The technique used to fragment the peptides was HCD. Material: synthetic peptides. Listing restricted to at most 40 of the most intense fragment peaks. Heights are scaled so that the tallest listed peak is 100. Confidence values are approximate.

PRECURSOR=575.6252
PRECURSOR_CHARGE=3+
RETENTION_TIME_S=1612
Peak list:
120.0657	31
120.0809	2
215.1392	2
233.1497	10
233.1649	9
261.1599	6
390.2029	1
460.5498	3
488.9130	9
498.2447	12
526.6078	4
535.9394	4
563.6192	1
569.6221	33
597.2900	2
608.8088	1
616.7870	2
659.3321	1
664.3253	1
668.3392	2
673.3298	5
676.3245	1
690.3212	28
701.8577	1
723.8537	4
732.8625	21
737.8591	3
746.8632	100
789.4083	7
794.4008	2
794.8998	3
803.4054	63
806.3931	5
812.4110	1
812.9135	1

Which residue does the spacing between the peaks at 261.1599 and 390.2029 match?
The two peaks differ by 129.0430; this matches glutamate (E), residue mass 129.0426.

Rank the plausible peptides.
1. LFESKEGHQHGEILT 0.99

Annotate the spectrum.
- y1, 120.0657
- Imm-F, 120.0809
- y2-H2O, 215.1392
- y2, 233.1497
- a2, 233.1649
- b2, 261.1599
- b3, 390.2029
- precursor-H2O+++, 569.6221
- b10++, 597.2900
- y12-H2O++, 659.3321
- y12++, 668.3392
- b12++, 690.3212
- y13-H2O++, 723.8537
- y13++, 732.8625
- b13-H2O++, 737.8591
- b13++, 746.8632
- b14-H2O++, 794.4008
- b14-NH3++, 794.8998
- b14++, 803.4054
- y14++, 806.3931

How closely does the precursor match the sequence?
The calculated value is m/z 575.6249, and the resulting error is +0.5 ppm.

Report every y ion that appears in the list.
y1, y2, y12, y13 and y14.

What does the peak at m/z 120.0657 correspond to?
At m/z 120.0657: y1, corresponding to the last residue (T), charge 1+.